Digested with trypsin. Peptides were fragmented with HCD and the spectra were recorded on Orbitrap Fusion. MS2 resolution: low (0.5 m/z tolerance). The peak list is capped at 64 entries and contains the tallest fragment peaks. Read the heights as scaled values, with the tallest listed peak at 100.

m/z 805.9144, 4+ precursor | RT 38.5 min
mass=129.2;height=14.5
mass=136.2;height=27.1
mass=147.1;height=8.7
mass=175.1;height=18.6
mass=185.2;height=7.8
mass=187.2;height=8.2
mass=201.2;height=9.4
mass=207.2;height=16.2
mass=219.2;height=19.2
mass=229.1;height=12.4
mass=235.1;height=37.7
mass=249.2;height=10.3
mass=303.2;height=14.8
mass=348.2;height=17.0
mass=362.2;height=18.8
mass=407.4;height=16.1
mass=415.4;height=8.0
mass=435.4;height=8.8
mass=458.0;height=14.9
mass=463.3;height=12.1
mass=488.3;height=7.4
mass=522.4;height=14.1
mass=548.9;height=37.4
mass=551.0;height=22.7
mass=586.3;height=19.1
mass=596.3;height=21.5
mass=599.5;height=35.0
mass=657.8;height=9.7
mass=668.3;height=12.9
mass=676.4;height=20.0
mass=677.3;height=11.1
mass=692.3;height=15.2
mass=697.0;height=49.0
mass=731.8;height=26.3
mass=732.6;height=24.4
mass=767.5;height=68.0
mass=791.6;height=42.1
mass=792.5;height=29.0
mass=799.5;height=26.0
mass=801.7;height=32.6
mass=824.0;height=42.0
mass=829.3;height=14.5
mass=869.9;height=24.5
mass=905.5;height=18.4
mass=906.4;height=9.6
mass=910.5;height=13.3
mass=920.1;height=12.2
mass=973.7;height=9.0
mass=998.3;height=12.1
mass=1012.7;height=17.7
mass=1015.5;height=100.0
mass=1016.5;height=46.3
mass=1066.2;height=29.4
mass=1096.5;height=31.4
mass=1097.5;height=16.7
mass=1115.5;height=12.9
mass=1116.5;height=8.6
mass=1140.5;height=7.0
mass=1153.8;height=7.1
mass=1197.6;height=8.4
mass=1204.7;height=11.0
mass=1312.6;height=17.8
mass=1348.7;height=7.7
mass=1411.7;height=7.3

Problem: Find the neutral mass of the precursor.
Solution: First m/z − 1.00728, then × 4: 3219.628 Da.

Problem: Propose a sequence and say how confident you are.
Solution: HRIVGIHTEGAYQAIYVDTPGLHMEEKR
Confidence in the match: confident, 99%

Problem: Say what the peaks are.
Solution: {"767.5": "b14^2", "824.0": "b15^2", "548.9": "y9^2", "599.5": "y10^2", "801.7": "parent-18^4", "1096.5": "y9", "136.2": "immonium Y", "731.8": "b13^2", "551.0": "b10^2", "676.4": "b6", "586.3": "b11^2", "175.1": "y1", "905.5": "b16^2", "1312.6": "y11", "1012.7": "b18^2", "1097.5": "y9 isotope", "407.4": "b7^2 or b3", "692.3": "y5", "458.0": "b8^2", "303.2": "y2", "829.3": "y6", "522.4": "b9^2", "677.3": "b6 isotope", "1204.7": "y21^2", "973.7": "b26^3", "1197.6": "y10", "415.4": "y6^2 or y3-17", "488.3": "b4-18", "1411.7": "y12", "1140.5": "b21^2"}